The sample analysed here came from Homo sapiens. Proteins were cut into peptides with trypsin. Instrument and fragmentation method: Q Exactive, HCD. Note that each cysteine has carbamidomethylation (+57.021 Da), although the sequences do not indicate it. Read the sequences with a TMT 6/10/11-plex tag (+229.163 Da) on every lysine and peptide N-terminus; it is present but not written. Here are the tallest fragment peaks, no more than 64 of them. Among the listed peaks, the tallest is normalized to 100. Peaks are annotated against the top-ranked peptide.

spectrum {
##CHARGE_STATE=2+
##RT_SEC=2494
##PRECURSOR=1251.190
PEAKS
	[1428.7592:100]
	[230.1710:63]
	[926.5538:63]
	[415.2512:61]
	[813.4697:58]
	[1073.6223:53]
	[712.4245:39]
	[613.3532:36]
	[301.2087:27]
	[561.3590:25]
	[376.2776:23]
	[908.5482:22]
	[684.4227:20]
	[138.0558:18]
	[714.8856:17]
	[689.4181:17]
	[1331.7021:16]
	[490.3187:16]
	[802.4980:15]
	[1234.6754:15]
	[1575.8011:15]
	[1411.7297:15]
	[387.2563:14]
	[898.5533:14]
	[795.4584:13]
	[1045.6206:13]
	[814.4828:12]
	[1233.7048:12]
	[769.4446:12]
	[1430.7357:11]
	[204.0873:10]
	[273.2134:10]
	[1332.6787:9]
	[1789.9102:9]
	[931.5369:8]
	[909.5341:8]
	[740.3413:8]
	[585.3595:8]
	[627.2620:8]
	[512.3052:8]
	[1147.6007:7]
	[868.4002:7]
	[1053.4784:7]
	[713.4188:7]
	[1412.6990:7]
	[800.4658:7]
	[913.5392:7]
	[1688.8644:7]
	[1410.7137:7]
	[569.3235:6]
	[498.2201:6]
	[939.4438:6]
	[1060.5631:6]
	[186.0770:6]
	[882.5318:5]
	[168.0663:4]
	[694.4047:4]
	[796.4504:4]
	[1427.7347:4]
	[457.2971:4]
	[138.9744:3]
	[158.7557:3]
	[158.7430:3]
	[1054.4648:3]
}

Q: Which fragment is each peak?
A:
376.2776	y1 +K
490.3187	y2 +N
561.3590	y3 +A
689.4181	y4 +Q
802.4980	y5 +L
931.5369	y6 +E
1331.7021	y10
1428.7592	y11 +P
714.8856	y11++
301.2087	b1 +A
415.2512	b2 +N
512.3052	b3 +P
613.3532	b4 +T
712.4245	b5 +V
813.4697	b6 +T
926.5538	b7 +L
1073.6223	b8 +F
913.5392	y6-H2O
1411.7297	y11-NH3
694.4047	b5-H2O
795.4584	b6-H2O
796.4504	b6-NH3
908.5482	b7-H2O
909.5341	b7-NH3
273.2134	a1
387.2563	a2
585.3595	a4
684.4227	a5
898.5533	a7
1045.6206	a8
498.2201	PPSSE internal
627.2620	PPSSEE internal
230.1710	intact tag

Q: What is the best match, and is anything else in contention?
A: ANPTVTLFPPSSEELQANK
Match confidence: almost certain, 99%
Alternatives: nothing close